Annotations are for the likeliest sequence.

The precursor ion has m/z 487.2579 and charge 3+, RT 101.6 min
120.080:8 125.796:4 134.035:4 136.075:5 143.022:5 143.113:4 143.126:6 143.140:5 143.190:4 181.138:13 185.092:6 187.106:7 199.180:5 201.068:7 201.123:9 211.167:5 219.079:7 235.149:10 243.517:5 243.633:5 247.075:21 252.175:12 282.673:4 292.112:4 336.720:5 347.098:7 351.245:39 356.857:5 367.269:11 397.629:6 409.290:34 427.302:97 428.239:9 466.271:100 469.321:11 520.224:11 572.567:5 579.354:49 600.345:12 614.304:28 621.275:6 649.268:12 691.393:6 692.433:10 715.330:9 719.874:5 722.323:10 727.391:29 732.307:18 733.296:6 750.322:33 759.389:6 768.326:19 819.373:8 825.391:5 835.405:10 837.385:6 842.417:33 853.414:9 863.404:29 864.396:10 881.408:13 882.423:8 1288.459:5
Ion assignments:
mz,ion
181.138,y1 +R(+6.02)
252.175,y2 +A
351.245,y3 +V
466.271,y4 +D
579.354,y5 +I
692.433,y6 +L
600.345,y10 2+
768.326,b6
881.408,b7 +L
235.149,y2-NH3
520.224,b4-H2O
649.268,b5-H2O
750.322,b6-H2O
863.404,b7-H2O
853.414,a7
219.079,int. MD-CO
247.075,int. MD
Proposed peptide: EMDR(+6.02)ETLIDVAR(+6.02)
Confidence in the match: 99%
Not ruled out: none close
Chemical formula: C47[13C]12H102N18O22S | Calculated mass: 1458.7539 Da | Error: -1.4 ppm | Explained intensity: 44% | Bond coverage: 7 of 11 | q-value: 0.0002 | Protein match: T-complex protein 1 subunit zeta (CCT6A, P40227) | Position in protein: 142-153

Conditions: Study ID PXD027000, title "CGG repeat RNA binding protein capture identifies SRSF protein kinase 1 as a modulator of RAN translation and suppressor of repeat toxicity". Organism: Homo sapiens. Conditions of this sample: strain: HEK293T; material: cells; extract: FLAG pull-down of PP7-tagged RNA. Enzyme: trypsin. The measurements used Orbitrap Fusion as the mass spectrometer and HCD for fragmentation.